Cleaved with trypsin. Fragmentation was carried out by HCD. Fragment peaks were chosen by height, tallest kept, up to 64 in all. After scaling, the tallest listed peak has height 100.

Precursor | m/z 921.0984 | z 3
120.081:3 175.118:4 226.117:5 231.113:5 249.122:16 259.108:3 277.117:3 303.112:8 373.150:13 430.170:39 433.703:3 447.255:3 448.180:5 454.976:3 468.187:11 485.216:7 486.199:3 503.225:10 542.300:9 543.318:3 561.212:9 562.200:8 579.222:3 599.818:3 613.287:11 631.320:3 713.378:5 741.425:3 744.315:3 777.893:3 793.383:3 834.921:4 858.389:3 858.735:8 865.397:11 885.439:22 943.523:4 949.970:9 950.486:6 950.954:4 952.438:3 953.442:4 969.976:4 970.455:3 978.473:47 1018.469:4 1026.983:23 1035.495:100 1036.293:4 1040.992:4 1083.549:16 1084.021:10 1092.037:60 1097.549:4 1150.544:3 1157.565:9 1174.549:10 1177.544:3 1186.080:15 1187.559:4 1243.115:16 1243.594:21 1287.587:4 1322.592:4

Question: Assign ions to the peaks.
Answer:
ion	m/z
y1+ +R	175.118
y6+	741.425
y9++ +VNE	542.300
y10++ +D	599.818
y12++ +NI	713.378
y13++ +E	777.893
y14++ +N	834.921
y15++ +T	885.439
y16++ +E	949.970
y17++ +G	978.473
y18++ +N	1035.495
y19++ +I	1092.037
y20++ +M	1157.565
y21++ +G	1186.080
y22++ +N	1243.115
b2+ +EF	277.117
b4+ +NG	448.180
b5+ +M	579.222
y17-NH3++	969.976
y18-NH3++	1026.983
y21-NH3++	1177.544
b2-H2O+	259.108
b3-H2O+	373.150
b4-H2O+	430.170
b5-H2O+	561.212
b5-NH3+	562.200
a2+	249.122
internal NGM	303.112
F immonium	120.081

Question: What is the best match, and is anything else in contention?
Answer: EFNGMINGETNENIDVNEELPARR (prob. 0.99)

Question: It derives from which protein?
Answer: Polycomb protein SUZ12 (SUZ12, Q15022), residues 261 to 284.

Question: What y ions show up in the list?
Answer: y1, y6, y9, y10, y12, y13, y14, y15, y16, y17, y18, y19, y20, y21 and y22.

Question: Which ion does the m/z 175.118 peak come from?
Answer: Identity of m/z 175.118: y1+ - the last residue (R), charge 1+.